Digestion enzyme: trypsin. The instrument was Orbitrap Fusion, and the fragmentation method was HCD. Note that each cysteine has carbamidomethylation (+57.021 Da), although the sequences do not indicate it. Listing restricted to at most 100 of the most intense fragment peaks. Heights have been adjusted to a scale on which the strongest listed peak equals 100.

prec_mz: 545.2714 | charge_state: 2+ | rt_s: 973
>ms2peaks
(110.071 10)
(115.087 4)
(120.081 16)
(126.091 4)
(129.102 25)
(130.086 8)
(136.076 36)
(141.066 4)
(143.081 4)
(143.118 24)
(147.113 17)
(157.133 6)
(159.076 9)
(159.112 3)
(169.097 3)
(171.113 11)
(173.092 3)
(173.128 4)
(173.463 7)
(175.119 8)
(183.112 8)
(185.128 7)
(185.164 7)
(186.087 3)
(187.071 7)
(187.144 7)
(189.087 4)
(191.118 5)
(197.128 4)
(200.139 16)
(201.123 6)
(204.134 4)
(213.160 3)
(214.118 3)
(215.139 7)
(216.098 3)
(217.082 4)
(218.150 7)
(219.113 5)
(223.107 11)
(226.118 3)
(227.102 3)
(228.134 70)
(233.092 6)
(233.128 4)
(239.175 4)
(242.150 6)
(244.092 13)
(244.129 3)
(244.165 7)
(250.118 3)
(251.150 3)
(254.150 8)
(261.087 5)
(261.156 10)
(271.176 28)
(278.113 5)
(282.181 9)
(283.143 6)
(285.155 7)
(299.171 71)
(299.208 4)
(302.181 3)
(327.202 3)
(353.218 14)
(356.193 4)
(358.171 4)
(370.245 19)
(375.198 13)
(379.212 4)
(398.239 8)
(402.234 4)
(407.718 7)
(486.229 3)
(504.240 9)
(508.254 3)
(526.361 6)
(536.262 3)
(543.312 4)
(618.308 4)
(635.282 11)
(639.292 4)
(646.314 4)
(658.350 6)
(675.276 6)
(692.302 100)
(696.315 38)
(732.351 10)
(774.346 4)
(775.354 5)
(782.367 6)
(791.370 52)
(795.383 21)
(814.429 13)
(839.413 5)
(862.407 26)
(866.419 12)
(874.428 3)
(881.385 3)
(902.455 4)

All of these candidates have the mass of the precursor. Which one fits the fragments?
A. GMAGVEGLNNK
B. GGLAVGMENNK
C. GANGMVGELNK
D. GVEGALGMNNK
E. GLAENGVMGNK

B, which is GGLAVGMENNK. Totals of matched b and y ions: 3 for A, 11 for B, 2 for C, 3 for D and 4 for E.

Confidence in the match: 0.99
Assignments: 692.302 -> y6 | 299.171 -> b4 | 228.134 -> b3 | 791.370 -> y7 | 271.176 -> a4 | 862.407 -> y8 | 129.102 -> y1-H2O | 143.118 -> int GL-CO | 370.245 -> a5 | 147.113 -> y1 | 200.139 -> a3 | 244.092 -> int EN | 375.198 -> y3 | 635.282 -> y5 | 171.113 -> int GL | 261.156 -> y2 | 504.240 -> y4 | 398.239 -> b5 | 130.086 -> y1-NH3 | 185.128 -> int LA | 675.276 -> y6-NH3 | 157.133 -> int LA-CO | 242.150 -> int GLA | 261.087 -> int ME | 358.171 -> y3-NH3 | 774.346 -> y7-NH3 | 486.229 -> y4-H2O | 244.129 -> y2-NH3 | 536.262 -> p-H2O 2+ | 216.098 -> int EN-CO